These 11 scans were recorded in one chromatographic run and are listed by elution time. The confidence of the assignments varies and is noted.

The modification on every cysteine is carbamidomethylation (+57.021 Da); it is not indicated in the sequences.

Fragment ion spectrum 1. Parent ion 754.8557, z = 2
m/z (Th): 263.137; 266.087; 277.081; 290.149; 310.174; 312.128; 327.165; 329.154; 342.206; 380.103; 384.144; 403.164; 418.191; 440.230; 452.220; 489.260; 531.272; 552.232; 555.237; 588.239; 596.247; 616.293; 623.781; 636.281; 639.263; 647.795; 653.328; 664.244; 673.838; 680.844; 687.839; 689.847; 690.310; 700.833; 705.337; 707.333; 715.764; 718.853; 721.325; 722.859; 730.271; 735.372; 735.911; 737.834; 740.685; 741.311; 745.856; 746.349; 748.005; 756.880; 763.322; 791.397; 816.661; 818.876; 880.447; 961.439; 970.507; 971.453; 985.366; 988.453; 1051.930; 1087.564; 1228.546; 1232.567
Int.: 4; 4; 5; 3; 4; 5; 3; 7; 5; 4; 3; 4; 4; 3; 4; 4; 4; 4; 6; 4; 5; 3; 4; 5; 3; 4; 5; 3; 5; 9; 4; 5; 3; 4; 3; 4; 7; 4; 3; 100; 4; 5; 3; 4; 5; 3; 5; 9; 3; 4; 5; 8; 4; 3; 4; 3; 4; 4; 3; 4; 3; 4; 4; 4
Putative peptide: GRDEM[+15.9949]LSTQQATR
ID confidence: about even
Ion assignments: parent-CH4SO++ 722.859, parent-NH3++ 746.349, y7 791.397, b3 329.154, parent-H2O++ 745.856, b3-NH3 312.128

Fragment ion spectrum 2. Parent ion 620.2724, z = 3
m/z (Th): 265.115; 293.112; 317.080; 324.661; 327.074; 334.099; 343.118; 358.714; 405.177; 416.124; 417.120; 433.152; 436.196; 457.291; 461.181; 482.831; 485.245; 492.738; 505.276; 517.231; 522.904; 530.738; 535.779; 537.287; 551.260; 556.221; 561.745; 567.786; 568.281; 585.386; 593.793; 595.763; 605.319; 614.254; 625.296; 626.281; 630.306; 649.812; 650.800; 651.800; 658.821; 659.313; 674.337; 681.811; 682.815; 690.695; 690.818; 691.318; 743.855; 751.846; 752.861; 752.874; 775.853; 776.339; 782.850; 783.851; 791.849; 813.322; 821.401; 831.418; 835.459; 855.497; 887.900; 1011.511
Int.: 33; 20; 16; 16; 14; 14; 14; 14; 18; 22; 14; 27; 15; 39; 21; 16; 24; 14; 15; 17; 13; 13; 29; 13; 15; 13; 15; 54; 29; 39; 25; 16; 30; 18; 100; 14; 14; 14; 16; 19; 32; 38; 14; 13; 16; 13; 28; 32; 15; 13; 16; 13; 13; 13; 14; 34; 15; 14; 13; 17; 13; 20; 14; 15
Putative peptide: EYWMDSEGEM[+15.9949]KPGRK
ID confidence: highly likely
Ion assignments: y11++ 625.296, y10++ 567.786, y5 585.386, y4 457.291, y13++ 783.851, a2 265.115, y12++ isotope 691.318, y12-CH4SO++ 658.821, y12++ 690.818, b3-H2O 461.181, b2 293.112, y13+++ 522.904, y12-H2O++ 681.811

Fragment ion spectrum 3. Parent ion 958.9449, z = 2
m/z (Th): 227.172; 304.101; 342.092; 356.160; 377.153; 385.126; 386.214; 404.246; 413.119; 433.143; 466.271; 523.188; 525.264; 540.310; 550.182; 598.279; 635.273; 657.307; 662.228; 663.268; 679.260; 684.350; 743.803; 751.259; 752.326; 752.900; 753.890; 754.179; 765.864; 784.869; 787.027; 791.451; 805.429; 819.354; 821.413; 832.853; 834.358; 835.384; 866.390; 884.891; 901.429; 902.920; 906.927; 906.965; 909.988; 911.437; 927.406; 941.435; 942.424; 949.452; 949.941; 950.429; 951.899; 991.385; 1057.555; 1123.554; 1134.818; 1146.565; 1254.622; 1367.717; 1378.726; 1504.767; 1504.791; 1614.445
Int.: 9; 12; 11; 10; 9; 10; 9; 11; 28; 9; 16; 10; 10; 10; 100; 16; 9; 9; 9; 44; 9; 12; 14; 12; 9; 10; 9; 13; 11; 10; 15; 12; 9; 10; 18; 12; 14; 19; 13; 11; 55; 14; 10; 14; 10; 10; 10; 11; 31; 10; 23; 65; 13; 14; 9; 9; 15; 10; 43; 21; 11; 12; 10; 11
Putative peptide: DCHHLGIQNNFDYKR
ID confidence: highly likely
Ion assignments: b4 550.182, parent-NH3++ 950.429, y14++ 901.429, b5 663.268, y10 1254.622, b3 413.119, parent-H2O++ 949.941, y11 1367.717, y13++ 821.413, y3 466.271, y12 1504.767, y11++ 684.350, y12++ 752.900, a3 385.126, a5 635.273

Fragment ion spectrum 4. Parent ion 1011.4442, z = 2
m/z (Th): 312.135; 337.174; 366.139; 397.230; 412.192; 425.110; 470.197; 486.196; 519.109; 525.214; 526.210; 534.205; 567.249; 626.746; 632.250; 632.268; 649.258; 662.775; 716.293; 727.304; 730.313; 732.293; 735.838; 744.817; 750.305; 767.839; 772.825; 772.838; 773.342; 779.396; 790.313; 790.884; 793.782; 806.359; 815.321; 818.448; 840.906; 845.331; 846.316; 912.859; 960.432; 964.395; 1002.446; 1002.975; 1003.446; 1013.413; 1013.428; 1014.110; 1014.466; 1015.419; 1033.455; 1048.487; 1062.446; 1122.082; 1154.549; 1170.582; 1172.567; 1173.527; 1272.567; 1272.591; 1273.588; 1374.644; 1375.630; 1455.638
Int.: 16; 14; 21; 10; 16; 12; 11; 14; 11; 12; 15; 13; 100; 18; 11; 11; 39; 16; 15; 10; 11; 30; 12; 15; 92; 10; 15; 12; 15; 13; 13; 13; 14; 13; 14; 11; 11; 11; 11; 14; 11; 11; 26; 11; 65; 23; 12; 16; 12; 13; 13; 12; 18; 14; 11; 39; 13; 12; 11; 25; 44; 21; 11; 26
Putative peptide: SHSSSYTPLSGSTYPEGQH
ID confidence: highly likely
Ion assignments: y5 567.249, b7 750.305, b6 649.258, b7-H2O 732.293, parent-H2O++ 1002.446, b14 1455.638, y12 1272.591, y10 1062.446, b3 312.135, b5 486.196, b12-H2O 1173.527, y6 730.313, y4 470.197, b9 960.432, b15-H2O++ 767.839

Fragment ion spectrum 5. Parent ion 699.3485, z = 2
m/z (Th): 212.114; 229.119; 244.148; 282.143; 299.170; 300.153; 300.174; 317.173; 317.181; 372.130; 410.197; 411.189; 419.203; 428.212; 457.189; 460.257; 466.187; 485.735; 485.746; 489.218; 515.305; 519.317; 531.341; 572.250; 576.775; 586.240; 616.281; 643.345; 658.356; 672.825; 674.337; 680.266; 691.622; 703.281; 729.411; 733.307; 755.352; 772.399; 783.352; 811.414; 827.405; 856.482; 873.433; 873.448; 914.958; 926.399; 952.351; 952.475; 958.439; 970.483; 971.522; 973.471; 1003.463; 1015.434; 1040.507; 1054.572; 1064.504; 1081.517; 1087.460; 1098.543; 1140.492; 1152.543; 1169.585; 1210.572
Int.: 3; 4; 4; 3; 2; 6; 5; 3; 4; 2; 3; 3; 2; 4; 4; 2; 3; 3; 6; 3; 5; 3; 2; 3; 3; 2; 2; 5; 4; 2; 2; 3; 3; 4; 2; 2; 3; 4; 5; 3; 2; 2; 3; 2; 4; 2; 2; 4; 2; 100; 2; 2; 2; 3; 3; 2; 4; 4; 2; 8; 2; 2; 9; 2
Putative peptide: EVAQPTEEELPR
ID confidence: highly likely
Ion assignments: y8 970.483, y10 1169.585, y9 1098.543, b3 300.153, y8++ 485.746, y5 643.345, b4 428.212, b2 229.119, y8-H2O 952.475, y9-NH3 1081.517, y7 873.433, b3-H2O 282.143, y10-NH3++ 576.775, b4-NH3 411.189, b4-H2O 410.197, b7 755.352, y10-NH3 1152.543, VAQ internal 299.170, PTEEE internal 586.240

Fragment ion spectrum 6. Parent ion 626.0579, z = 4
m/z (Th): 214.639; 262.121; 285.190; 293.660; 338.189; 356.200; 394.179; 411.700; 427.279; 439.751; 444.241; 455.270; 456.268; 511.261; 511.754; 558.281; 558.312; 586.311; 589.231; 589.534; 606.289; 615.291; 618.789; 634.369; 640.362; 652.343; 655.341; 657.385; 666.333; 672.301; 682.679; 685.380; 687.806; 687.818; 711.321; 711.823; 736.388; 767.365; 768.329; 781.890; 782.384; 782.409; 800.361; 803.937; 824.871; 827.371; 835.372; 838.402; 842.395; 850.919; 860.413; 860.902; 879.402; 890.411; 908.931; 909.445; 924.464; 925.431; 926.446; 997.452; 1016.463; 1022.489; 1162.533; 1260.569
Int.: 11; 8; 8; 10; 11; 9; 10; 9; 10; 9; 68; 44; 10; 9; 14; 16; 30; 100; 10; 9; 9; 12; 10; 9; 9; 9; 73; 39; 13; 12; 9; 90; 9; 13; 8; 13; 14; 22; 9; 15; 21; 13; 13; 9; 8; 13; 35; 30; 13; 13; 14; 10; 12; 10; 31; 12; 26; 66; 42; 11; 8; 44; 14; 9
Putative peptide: RQAVMVPLGQHSEEHFPNPEAK
ID confidence: almost certain
Ion assignments: b5 586.311, b6 685.380, y6 655.341, y4 444.241, b4 455.270, a6 657.385, y16++ 908.931, a5 558.312, y21+++ 782.384, y5 558.281, b14++ 781.890, y15++ 860.413, y12++ isotope 711.823, b3-H2O 338.189, a4 427.279, b5++ 293.660, y16+++ 606.289, b8-NH3++ 439.751, b3 356.200, y12++ 711.321

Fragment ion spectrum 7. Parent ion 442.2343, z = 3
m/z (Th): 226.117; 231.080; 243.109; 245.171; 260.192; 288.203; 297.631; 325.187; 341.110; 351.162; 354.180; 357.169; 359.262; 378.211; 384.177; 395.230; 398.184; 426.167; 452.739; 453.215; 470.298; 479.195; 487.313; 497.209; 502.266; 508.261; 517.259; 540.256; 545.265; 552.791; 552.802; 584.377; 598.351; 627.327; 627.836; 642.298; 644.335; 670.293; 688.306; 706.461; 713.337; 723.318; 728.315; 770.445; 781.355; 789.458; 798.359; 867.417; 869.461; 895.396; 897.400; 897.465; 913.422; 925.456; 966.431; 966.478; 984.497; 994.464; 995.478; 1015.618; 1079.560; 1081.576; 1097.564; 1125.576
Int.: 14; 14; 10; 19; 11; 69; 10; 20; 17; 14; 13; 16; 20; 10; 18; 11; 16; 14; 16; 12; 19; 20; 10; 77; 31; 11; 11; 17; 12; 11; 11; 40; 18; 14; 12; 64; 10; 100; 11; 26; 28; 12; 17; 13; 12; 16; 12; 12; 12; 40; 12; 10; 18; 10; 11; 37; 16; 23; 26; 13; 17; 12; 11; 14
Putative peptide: KDYEACKAVIK
ID confidence: highly likely
Ion assignments: b7 895.396, y3 359.262, y7 789.458, b2-H2O 226.117, y9 1081.576, y7++ 395.230, y2 260.192, b8 966.431

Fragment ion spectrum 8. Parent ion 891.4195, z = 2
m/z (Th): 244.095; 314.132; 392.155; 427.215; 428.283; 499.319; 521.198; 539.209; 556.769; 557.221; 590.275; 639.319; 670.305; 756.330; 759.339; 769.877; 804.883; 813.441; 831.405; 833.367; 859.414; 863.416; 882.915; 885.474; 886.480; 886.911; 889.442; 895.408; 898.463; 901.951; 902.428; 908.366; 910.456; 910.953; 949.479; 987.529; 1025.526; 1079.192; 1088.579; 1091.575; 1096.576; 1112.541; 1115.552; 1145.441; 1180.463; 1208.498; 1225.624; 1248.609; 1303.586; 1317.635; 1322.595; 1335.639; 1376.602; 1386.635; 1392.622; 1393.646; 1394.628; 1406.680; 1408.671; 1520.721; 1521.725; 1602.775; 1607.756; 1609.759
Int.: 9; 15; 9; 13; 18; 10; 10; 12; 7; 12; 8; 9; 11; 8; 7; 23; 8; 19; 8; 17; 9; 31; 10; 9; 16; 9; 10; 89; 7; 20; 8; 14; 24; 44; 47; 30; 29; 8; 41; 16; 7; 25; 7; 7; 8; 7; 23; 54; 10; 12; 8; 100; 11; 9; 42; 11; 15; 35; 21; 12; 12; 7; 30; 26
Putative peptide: ENPSEIYPIM[+15.9949]NTTTR
ID confidence: highly likely
Ion assignments: y8 949.479, y9 1112.541, y13++ 769.877, y10 1225.624, b7 833.367, PSE internal 314.132, y13-NH3 1521.725, b5-H2O 539.209, b5 557.221, b6 670.305, parent-NH3++ 882.915, b2 244.095, y8-CH4SO 885.474, y9++ 556.769

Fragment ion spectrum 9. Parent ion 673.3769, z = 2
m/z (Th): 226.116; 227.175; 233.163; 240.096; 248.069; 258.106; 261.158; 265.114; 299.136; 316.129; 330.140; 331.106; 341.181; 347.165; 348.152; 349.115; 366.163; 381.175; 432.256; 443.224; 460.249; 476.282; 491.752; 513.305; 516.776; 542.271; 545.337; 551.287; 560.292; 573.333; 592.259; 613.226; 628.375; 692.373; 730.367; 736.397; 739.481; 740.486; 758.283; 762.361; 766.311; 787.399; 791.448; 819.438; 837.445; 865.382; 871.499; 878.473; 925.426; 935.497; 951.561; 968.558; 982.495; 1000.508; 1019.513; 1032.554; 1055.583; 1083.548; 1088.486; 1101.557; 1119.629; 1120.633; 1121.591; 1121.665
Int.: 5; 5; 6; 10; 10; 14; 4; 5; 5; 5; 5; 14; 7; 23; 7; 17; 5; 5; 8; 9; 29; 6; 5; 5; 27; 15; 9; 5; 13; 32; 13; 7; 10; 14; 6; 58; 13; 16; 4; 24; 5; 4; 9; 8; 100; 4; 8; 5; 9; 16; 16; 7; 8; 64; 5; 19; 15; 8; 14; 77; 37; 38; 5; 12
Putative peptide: LLSPGSVM[+15.9949]LVSAR
ID confidence: almost certain
Ion assignments: y11-H2O 1101.557, y10++ 516.776, y10 1032.554, y9 935.497, y11-CH4SO 1055.583, y6 692.373, y11++ 560.292, y6-CH4SO 628.375, y7 791.448, y5 545.337, y9-CH4SO 871.499, y4 432.256, PGSV internal 341.181, y8 878.473, b2 227.175, y11-H2O++ 551.287

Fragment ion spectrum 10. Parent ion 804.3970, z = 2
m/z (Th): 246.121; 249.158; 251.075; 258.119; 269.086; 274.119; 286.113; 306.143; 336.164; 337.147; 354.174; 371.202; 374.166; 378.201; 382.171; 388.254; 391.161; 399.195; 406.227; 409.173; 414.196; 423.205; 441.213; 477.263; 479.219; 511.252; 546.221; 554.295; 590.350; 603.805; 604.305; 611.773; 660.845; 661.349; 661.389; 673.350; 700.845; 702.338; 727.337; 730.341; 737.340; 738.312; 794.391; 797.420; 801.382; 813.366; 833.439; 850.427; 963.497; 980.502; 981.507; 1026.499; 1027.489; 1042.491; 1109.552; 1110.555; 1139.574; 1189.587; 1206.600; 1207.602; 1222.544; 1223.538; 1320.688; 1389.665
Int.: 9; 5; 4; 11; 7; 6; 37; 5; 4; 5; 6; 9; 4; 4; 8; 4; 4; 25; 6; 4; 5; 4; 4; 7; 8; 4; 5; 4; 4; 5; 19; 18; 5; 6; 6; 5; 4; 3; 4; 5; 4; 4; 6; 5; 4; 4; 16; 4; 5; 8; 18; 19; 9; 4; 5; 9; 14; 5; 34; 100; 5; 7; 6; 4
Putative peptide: FASYIDNYM[+15.9949]VLQK
ID confidence: highly likely
Ion assignments: y8 1026.499, y9 1139.574, y6 797.420, b3 306.143, y3 388.254, y11 1389.665
Probable co-eluting peptide: NGNLPEFGDAIATASK, 2+, precursor 802.90. Ions: b3 286.113, b4 399.195, y4 406.227, y5 477.263, y6 590.350, y7 661.389, y9 833.439, y10 980.502, y12 1206.600

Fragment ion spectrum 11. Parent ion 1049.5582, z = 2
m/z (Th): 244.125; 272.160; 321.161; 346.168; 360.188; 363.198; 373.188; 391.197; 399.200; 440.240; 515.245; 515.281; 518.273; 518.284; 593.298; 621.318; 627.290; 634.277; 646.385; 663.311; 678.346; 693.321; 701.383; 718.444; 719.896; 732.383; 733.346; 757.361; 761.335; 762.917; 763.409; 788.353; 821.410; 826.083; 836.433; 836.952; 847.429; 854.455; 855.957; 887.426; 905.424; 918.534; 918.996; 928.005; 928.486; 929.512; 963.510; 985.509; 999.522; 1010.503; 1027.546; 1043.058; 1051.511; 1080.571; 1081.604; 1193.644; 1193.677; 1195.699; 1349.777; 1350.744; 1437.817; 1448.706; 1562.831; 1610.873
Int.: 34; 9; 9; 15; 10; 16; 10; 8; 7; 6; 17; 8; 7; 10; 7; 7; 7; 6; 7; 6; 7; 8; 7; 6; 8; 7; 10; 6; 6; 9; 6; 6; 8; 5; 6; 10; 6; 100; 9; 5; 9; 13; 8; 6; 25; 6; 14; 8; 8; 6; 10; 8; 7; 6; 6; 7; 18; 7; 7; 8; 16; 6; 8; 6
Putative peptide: TAAFPSSSGVLYTVAKEELK
ID confidence: highly likely
Ion assignments: y16++ 854.455, b3 244.125, y10 1193.677, PSSSGV internal 515.245, y18++ 963.510, y4 518.284, b4-H2O 373.188, b10 905.424, TVA internal 272.160, b4 391.197, y17-H2O++ 918.996, b16-H2O 1562.831, y12 1349.777, y5 646.385, y15 1610.873, y17++ 928.005, b9-H2O 788.353, b10-H2O 887.426

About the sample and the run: Sampled organism(s): Mus musculus. The study asks how macrophage metabolism and proteome are reprogrammed in two mouse models of beta-globin disorders: Berkeley sickle cell mice (Berk-ss) and beta-thalassemia mice (Hbbth3/+). Both are compared with background C57BL6/J mice. Spleen macrophages, liver macrophages and peripheral blood mononuclear cells were profiled by metabolomics and proteomics. Conditions of this sample: material: spleen macrophages; health: beta-thalassemia; genotype: Hbbth3/+ (heterozygous beta1/beta2 globin deletion). The digest was prepared with trypsin. Spectra were acquired on timsTOF Pro 2.